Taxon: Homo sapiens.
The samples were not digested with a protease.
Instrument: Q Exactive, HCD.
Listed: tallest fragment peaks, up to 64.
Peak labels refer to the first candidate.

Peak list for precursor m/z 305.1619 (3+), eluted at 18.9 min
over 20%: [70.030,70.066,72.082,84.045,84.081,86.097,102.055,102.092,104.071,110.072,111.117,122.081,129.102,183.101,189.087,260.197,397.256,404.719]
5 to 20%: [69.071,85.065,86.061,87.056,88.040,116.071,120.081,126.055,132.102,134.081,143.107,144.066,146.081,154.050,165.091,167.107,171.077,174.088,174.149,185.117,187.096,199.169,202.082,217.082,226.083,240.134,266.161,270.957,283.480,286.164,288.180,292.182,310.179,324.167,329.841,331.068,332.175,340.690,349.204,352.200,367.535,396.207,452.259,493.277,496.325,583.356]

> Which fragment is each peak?
132.102 is y1, 260.197 is y2, 397.256 is y3, 496.325 is y4, 583.356 is y5, 292.182 is y5++, 349.204 is y6++, 217.082 is b2, 340.690 is y6-NH3++, 404.719 is y7-H2O++, 189.087 is a2, 324.167 is SVH internal, 452.259 is SVHK internal, 72.082 is immonium V, 84.045 is immonium E-H2O, 84.081 is immonium K-NH3, 86.097 is immonium L/I, 87.056 is immonium N, 102.055 is immonium E, 110.072 is immonium H

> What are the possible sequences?
1. SENSVHKL | secure, 99%

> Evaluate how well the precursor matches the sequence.
Taking 305.1628 as the calculated m/z, the error equals -2.9 ppm.